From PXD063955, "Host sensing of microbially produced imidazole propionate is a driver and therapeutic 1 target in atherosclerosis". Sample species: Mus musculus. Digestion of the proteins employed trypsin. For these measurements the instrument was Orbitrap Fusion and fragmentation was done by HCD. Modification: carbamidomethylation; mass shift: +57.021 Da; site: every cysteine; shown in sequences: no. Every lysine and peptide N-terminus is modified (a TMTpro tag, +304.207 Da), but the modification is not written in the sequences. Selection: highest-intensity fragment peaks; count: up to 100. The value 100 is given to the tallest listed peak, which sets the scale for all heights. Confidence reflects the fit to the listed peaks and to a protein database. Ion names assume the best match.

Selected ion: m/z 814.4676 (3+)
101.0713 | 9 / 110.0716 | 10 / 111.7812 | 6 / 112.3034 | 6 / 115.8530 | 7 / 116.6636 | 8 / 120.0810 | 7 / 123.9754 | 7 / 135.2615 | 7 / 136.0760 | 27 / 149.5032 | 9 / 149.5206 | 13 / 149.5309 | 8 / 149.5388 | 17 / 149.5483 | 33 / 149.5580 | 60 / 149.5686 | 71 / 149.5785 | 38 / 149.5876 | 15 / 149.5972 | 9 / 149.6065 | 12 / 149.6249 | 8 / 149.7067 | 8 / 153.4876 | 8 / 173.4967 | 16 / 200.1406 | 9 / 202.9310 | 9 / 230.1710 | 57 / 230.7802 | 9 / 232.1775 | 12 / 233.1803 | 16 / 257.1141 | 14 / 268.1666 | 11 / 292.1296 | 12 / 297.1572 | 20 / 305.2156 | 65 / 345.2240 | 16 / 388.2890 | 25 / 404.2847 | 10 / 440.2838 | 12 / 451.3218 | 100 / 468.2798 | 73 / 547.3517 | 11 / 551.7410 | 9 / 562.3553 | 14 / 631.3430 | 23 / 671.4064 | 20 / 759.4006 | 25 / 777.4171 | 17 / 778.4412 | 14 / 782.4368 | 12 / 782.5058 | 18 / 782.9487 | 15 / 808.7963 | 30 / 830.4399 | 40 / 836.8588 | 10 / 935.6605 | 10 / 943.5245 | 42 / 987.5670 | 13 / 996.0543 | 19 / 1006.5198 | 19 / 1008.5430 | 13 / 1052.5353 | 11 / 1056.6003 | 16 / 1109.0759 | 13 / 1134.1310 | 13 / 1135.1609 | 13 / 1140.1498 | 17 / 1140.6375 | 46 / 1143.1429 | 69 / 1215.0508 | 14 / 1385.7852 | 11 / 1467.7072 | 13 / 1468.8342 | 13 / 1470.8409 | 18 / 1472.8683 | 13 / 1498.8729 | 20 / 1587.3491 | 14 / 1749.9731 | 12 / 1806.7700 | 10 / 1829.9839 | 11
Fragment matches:
451.3218 y1
1385.7852 y6
1498.8729 y7
987.5670 y11^2+
468.2798 b1
631.3430 b2
759.4006 b3
830.4399 b4
943.5245 b5
1056.6003 b6
562.3553 y2-H2O
440.2838 a1
808.7963 prec-NH3^3+
101.0713 imm(Q)
136.0760 imm(Y)
305.2156 cleaved tag
Sequence: YYQAILEEN[+0.9840]KEK (70%); alternatively YYQAILEENKEK at M+1 (15%); alternatively another sequence or form (15%)
A deamidated peptide is hard to tell from a heavier isotope of the unmodified one.